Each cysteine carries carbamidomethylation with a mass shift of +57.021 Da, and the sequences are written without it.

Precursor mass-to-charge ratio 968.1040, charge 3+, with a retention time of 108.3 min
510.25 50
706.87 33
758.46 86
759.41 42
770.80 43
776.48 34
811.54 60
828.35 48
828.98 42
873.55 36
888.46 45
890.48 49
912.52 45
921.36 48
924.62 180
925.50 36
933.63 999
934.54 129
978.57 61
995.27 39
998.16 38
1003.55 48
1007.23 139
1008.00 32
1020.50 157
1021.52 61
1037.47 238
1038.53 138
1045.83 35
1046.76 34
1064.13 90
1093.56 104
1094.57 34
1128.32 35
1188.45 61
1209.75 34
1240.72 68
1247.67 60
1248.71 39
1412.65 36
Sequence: IWGQYQNFPLDQN(+0.98)GFDGYTFSFEK
Conf.: 95%
Modifications: deamidation on N13 | Chemical formula: C137H180N30O41 | Theoretical neutral mass: 2901.2922 Da | Matched intensity: 78% | Bonds covered: 13 of 23 | Source protein: Lipoprotein (mhp377, Q600S7) | Location: 242-265 | Species: Mesomycoplasma hyopneumoniae | Order taken from the database: I1-Q4, P9-L10, N13-F15, T19-F20, S21-K24
Fragment annotation: y4 (510.25); y6 (758.46); y7 (921.36); y8 (978.57); y9 (1093.56); y12 (1412.65); y12^2+ (706.87); y13^2+ (770.80); y14^2+ (828.35); y16^2+ (933.63); y17^2+ (1007.23); y19^2+ (1128.32); y20^2+ (1209.75); b6 (776.48); b7 (890.48); b8 (1037.47); b10 (1247.67); y16-H2O^2+ (924.62); b8-NH3 (1020.50); y18^2+ or b18-H2O^2+ (1064.13); b8-NH3 13C (1021.52); b8 13C (1038.53); y9 13C (1094.57); b10 13C (1248.71)

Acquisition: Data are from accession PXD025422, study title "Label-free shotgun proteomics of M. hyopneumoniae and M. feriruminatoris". Organisms in this study: Mesomycoplasma hyopneumoniae 232 and Mycoplasma feriruminatoris. Recorded for this sample: strain: 232; material: cells; medium: Hayflick medium without glucose with 0.5% sodium pyruvate; time: 48 h growth. The enzyme used for digestion was trypsin. Instrument = LTQ Orbitrap Velos; fragmentation = CID. The fragment scans are low resolution (about ±0.5 m/z).